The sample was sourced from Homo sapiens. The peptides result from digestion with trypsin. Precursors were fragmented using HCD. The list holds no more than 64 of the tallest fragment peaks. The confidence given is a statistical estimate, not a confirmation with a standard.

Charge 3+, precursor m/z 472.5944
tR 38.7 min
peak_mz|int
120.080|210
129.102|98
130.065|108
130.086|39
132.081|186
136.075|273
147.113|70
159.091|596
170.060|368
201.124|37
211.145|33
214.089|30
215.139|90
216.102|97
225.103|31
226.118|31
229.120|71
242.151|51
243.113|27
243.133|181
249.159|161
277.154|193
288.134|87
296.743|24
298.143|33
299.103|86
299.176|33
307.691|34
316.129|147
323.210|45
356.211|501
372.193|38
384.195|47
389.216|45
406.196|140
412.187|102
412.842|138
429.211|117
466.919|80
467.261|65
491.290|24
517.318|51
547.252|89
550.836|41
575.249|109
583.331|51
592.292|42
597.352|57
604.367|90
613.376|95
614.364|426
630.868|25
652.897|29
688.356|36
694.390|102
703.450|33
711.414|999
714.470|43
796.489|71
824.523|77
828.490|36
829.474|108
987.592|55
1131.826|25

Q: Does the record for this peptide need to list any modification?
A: The answer is no.

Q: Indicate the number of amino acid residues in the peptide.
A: 11 residues long.

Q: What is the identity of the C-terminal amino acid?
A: That is lysine (K).

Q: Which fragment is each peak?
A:
y1-H2O 129.102
y1-NH3 130.086
Y immonium 136.075
y1 147.113
W immonium 159.091
internal IP 211.145
internal EL-CO 215.139
internal EL 243.133
internal LY-CO 249.159
internal LY 277.154
a2 288.134
y5-NH3 2+ 299.176
b2 316.129
internal PPK 323.210
y6 2+ 356.211
y3-NH3 372.193
y3 389.216
internal ELY 406.196
b3 429.211
precursor-NH3 3+ 466.919
y4 517.318
y9 2+ 550.836
y5 614.364
y6-NH3 694.390
y6 711.414

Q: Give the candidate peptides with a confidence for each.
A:
1. WELYIPPKQNK - secure